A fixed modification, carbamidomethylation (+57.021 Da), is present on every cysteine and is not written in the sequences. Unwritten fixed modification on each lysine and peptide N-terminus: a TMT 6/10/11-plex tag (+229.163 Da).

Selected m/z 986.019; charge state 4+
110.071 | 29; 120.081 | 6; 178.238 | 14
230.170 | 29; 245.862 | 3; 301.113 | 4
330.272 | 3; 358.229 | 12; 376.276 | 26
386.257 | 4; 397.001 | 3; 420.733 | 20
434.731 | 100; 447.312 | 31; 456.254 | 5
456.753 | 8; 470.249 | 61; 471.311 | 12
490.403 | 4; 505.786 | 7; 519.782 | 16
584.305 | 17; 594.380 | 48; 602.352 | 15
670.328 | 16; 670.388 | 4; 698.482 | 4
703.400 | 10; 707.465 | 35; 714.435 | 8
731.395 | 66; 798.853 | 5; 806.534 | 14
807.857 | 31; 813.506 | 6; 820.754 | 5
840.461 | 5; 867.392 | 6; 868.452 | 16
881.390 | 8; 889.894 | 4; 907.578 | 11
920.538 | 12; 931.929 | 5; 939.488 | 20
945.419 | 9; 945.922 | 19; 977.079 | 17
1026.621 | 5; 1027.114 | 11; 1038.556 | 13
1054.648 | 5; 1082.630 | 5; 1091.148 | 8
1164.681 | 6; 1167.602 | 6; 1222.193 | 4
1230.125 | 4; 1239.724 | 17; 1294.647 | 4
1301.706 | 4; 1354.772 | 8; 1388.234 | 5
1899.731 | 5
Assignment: QLMEHAVEGDCDFQVLKQDGQFTVLFAK, 99%
Mods: only the fixed ones
Chemical formula: C168[13C]12H281N40[15N]3O51S2
Calculated mass: 3940.0472 Da
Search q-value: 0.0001
Protein match: Alpha-2-HS-glycoprotein (AHSG, A0ABI7YYG7)
Protein positions: 104-131
Organism: Felis catus
Observed mass: 3940.047 Da
Residues the ladder does not order: G9-D10, C11-D12, Q18-D19, G20-Q21
Assigned peaks:
imm(H): 110.07
imm(F): 120.08
cleaved tag: 230.17
internal-QDG: 301.11
b1: 358.23
y1: 376.28
b5^2+: 434.73
y2: 447.31
b6^2+: 470.25
b2: 471.31
b7^2+: 519.78
b8^2+: 584.31
y3: 594.38
b3: 602.35
b10^2+: 670.33
a4: 703.40
y4: 707.47
internal-LKQD: 714.44
b4: 731.40
b12-18^2+: 798.85
y5: 806.53
b12^2+: 807.86
a5: 840.46
b5: 868.45
b13^2+: 881.39
y6: 907.58
y12^2+: 920.54
b6: 939.49
b14^2+: 945.42
b14^2+ M+1: 945.92
y13^2+: 977.08
y14^2+: 1026.62
y14^2+ M+1: 1027.11
b7: 1038.56
y7: 1054.65
b8: 1167.60
b17^2+: 1230.13
y9: 1239.72
y18^2+: 1301.71

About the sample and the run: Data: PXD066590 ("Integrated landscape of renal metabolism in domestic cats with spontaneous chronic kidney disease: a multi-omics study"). Organism: Felis catus. Recorded for this sample: material: kidney medulla. Proteolysis: trypsin. Spectra from Orbitrap Fusion Lumos.